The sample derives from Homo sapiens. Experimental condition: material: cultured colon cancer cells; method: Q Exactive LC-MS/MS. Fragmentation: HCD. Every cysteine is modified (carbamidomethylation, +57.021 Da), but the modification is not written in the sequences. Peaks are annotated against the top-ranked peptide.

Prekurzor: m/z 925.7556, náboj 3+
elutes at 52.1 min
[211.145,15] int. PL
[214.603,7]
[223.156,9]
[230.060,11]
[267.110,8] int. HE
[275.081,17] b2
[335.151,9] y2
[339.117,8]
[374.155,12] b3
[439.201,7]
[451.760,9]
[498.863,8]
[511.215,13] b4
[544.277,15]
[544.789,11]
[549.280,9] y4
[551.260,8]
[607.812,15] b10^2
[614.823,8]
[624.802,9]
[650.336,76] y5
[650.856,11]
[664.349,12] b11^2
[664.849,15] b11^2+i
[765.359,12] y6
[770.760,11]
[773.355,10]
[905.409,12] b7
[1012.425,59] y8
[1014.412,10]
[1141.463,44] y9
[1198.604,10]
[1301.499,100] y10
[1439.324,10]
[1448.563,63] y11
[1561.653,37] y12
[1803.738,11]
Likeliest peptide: CNVHKHEPLVLFCESCDTLTCR
Probability correct: 0.99
Modified residues: only the fixed ones; Molecular formula: C115H183N35O37S4; Matched intensity: 74%; Cleavages seen: 13 of 21; Taxon: Homo sapiens; Precursor neutral mass: 2774.245 Da; Order not shown by the fragments: C1-N2, K5-E7, P8-V10, S15-C16, L19-T20, C21-R22